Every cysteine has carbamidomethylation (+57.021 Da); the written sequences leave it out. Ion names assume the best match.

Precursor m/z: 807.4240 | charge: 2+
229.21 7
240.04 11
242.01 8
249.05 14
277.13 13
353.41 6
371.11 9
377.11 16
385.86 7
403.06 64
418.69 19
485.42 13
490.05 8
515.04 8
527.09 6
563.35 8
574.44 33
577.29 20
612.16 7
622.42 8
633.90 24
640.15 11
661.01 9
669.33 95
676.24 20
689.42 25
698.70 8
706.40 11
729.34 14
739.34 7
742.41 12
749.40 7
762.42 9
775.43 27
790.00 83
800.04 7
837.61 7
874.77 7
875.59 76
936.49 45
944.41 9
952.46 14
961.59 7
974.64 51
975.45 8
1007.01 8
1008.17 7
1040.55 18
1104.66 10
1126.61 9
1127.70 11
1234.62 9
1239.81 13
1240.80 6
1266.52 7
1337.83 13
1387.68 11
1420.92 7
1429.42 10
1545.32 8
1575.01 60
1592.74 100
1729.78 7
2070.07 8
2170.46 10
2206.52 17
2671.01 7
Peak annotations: 574.44 is y5, 689.42 is y6 +D, 875.59 is y8 +GE, 974.64 is y9 +V, 633.90 is y11^2 +YE, 1337.83 is y12 +A, 669.33 is y12^2, 277.13 is b2 +YI, 739.34 is b6, 1040.55 is b9 +GED, 485.42 is y4-H2O, 622.42 is b5-H2O, 975.45 is y9 isotope
Best hit: YIAYEVGEDAVKEK
Posterior probability: 0.90
Modified residues: none
Calculated mass: 1612.7985 Da
Mass error: +21.7 ppm
Intensity explained: 31%
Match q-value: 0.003
Source protein: Uncharacterized protein (dnm_085790, A0A975BWI1)
Residues: 39-52
Precursor neutral mass: 1612.833 Da

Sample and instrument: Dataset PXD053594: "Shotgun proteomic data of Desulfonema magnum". Derived from Desulfonema magnum str. Montpellier. Experimental condition: material: cells; medium: fumarate; extract: whole-cell lysate, in-solution tryptic digest (shotgun). Protease for the digest: trypsin. Mass spectrometer used: Bruker Daltonics amaZon series. Low-resolution MS/MS; allow 0.5 m/z on fragment masses.